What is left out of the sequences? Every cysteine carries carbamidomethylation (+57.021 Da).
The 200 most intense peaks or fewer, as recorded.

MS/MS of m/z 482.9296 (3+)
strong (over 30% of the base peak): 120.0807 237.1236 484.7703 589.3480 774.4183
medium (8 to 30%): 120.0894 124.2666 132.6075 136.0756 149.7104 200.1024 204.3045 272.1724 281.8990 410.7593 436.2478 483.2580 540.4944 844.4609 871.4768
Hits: {"TYITPPGQGFLPR": "probable"}
Modified residues: none
Formula: C68H103N17O18
Calculated monoisotopic mass: 1445.7667 Da
Precursor error: +0.2 ppm
Matched intensity: 68%
Backbone bonds with an ion: 5 of 12
Species: Trichoplusia ni
Precursor neutral mass: 1445.767 Da
Ions assigned: y2 at 272.1724 | y5 at 589.3480 | y7 at 774.4183 | y8 at 871.4768 | y8^2 at 436.2478 | y9^2 at 484.7703 | a2 at 237.1236 | imm F at 120.0807 | imm Y at 136.0756

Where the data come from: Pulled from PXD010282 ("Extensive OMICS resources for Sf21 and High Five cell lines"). The study covers Spodoptera frugiperda and Trichoplusia ni. Sample conditions: strain: High Five; material: cells; extract: tryptic peptides, high pH reversed-phase prefractionated; method: MaxQuant Andromeda peak list, HCD FTMS. enzyme=trypsin. Note that fragments of known charge are reported as if singly charged.